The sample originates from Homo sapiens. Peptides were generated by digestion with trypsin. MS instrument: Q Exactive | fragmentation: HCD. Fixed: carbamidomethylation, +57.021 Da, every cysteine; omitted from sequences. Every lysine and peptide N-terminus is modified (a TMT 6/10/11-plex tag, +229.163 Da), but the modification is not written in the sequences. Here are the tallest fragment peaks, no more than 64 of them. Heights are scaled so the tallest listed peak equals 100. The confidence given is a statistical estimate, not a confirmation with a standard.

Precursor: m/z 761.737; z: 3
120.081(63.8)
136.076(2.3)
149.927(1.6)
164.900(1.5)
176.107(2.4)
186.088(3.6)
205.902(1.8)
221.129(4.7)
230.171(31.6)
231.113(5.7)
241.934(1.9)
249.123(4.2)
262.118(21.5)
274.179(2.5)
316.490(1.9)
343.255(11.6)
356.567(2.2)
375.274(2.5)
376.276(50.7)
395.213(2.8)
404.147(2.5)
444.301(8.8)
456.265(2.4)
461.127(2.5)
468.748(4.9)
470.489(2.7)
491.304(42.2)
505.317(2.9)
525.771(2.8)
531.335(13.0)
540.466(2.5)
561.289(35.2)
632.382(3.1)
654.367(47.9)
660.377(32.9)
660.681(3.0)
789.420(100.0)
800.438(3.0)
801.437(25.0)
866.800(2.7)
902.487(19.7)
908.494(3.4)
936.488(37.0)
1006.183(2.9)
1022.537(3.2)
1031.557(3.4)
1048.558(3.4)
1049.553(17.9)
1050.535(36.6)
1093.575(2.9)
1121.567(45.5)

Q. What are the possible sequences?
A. LTSEEFNAIFTFYDK 99%

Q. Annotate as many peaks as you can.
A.
376.28: y1
491.30: y2
654.37: y3
801.44: y4
902.49: y5
1049.55: y6
343.26: b1
444.30: b2
531.34: b3
660.38: b4
789.42: b5
936.49: b6
1050.54: b7
1121.57: b8
632.38: a4
908.49: a6
1022.54: a7
1093.58: a8
186.09: int(NA)
221.13: int(FT-CO)
231.11: int(FT-H2O)
249.12: int(FT)
262.12: int(FN)
120.08: imm F
136.08: imm Y
230.17: intact tag

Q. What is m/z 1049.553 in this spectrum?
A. The signal at m/z 1049.553 corresponds to y6, namely the last 6 residues (FTFYDK), charge 1+.